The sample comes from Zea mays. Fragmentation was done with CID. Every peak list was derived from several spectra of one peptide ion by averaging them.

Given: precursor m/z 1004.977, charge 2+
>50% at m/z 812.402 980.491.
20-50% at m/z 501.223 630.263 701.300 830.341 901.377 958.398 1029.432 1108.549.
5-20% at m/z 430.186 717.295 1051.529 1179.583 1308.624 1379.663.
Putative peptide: [Acetyl]-ASTQAEAEAGAPAPPEAAEAK
Reliability: highly likely
Modified residues: acetylation on the N-terminus
Bonds covered: 9 of 20
Interpreted peaks: 430.186 b4+, 501.223 b5+, 630.263 b6+, 701.300 b7+, 812.402 y8+, 830.341 b8+, 901.377 b9+, 958.398 b10+, 980.491 y10+, 1029.432 b11+, 1051.529 y11+, 1108.549 y12+, 1179.583 y13+, 1308.624 y14+, 1379.663 y15+